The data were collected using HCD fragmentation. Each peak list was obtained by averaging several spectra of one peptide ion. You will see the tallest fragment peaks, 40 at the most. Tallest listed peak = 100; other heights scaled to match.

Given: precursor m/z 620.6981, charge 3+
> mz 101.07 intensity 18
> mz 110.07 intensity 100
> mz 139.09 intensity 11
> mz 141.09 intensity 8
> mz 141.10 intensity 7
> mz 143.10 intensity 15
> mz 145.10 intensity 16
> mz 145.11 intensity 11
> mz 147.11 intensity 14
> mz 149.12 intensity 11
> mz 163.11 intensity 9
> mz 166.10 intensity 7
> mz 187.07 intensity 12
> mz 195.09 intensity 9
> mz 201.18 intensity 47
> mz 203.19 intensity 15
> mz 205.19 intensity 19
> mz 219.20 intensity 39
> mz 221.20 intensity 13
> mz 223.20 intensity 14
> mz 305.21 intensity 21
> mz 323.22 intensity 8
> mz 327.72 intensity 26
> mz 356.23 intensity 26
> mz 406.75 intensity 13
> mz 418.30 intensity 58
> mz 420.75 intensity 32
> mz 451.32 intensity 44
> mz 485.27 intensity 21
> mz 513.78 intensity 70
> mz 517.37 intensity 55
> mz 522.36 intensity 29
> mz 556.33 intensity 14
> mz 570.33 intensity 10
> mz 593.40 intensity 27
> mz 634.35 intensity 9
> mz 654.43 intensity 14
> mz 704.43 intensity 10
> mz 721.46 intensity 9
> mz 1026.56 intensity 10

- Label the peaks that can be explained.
  m/z 101.07: imm Q
m/z 110.07: imm H
m/z 187.07: int. GE
m/z 195.09: int. HG
m/z 305.21: cleaved tag
m/z 327.72: b3(2+)
m/z 356.23: b4(2+)
m/z 418.30: b1
m/z 420.75: b5(2+)
m/z 451.32: y1
m/z 485.27: b6(2+)
m/z 513.78: b7(2+)
m/z 517.37: b2
m/z 522.36: y2
m/z 570.33: b8(2+)
m/z 593.40: y3
m/z 634.35: b9(2+)
m/z 654.43: b3
m/z 704.43: y4-17
m/z 721.46: y4
m/z 1026.56: b7

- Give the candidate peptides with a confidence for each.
  [iTRAQ8plex]-LVHGEEGLQAAK[iTRAQ8plex], probability 99%

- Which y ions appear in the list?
  y1, y2, y3 and y4.

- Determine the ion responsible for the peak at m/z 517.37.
  The ion b2 accounts for m/z 517.37: the first 2 residues (LV), charge 1+.

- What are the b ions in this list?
  b1, b2, b3, b4, b5, b6, b7, b8 and b9.

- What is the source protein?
  Tyrosine--tRNA ligase (tyrS, P0AGJ9), residues 310 to 321.